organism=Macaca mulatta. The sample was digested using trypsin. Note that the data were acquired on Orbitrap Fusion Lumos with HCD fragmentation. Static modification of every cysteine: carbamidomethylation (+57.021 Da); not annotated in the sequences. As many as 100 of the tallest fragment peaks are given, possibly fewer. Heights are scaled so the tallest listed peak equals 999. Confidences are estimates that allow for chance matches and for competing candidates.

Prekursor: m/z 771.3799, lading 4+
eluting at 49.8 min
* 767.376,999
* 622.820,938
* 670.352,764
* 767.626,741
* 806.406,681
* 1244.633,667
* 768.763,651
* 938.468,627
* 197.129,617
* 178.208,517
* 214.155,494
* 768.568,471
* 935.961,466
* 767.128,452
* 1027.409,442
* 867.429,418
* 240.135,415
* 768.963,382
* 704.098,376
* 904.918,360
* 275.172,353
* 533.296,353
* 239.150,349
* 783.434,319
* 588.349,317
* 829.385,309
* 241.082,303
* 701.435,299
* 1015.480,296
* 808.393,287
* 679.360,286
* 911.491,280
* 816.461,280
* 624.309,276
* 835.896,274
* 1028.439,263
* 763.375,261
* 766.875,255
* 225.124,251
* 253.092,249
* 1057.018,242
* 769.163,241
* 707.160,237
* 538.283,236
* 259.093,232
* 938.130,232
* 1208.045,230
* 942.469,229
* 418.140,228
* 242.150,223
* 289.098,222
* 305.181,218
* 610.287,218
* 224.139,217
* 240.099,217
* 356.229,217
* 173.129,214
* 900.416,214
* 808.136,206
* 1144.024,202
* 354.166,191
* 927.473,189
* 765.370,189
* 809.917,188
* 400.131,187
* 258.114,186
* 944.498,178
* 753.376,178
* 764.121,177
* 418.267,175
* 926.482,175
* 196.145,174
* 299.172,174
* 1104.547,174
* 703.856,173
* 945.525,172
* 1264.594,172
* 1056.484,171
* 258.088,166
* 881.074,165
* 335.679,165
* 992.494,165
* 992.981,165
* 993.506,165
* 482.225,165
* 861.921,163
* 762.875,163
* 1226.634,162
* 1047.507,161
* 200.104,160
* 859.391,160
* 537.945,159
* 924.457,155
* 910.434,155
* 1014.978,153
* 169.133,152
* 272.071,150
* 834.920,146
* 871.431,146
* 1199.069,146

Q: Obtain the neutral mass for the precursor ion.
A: By the relation M = (m/z − 1.00728) × 4, M is 3081.490 Da.

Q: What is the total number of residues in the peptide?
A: Peptide length = 26 residues.

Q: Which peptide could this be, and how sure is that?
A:
1. QKVAQLEEQCQEPCKDTVQIHDITGK, probability 99%

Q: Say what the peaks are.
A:
* 239.150 = b2-H2O
* 240.135 = b2-NH3
* 299.172 = internal-VAQ
* 305.181 = y3
* 335.679 = y6^2
* 356.229 = b3
* 400.131 = internal-EQC-H2O
* 418.140 = internal-EQC
* 418.267 = y4
* 533.296 = y5
* 537.945 = y14^3
* 538.283 = y14^3+i
* 670.352 = y6
* 766.875 = precursor-H2O^4
* 767.128 = precursor-NH3^4
* 767.376 = precursor-NH3^4+i
* 767.626 = precursor-NH3^4+2i
* 783.434 = y7
* 806.406 = y14^2
* 861.921 = y15-H2O^2
* 911.491 = y8
* 926.482 = b8
* 1014.978 = y17^2
* 1015.480 = y17^2+i
* 1208.045 = y20^2
* 1226.634 = y11
* 1264.594 = y21^2

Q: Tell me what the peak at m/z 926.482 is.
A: The peak at m/z 926.482 is b8: the first 8 residues (QKVAQLEE), charge 1+.

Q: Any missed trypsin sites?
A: 2 missed, following K2 and K15.